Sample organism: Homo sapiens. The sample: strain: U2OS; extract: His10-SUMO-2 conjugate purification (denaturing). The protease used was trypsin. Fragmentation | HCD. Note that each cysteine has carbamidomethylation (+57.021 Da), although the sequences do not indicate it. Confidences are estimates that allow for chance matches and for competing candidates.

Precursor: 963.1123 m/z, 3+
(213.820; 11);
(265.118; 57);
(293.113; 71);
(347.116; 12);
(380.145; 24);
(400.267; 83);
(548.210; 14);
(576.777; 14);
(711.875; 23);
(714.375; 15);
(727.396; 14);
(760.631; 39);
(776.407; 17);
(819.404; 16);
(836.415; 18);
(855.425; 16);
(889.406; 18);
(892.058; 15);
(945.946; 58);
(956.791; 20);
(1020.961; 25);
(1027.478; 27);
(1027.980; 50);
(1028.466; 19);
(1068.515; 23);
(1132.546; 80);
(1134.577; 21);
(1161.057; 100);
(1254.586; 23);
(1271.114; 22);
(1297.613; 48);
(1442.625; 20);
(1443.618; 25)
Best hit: YESWGPLYIQESGEEQEFAQDPRK picked at isotope +1 [90%]
Modified residues: none; Theoretical neutral mass: 2885.3144 Da; Intensity explained: 61%; Source protein: Zinc finger and SCAN domain-containing protein 21 (ZSCAN21, Q9Y5A6); Order not fixed by the main ion series: Y1-E2, P6-L7, Q10-D21, P22-K24
Peak labels: 265.118 = a2, 293.113 = b2, 380.145 = b3, 400.267 = y3, 548.210 = b4-H2O, 889.406 = y15 2+, 945.946 = y16 2+, 1027.478 = y17 2+, 1027.980 = y17 2+ isotope, 1132.546 = y19 2+, 1161.057 = y20 2+, 1297.613 = y22 2+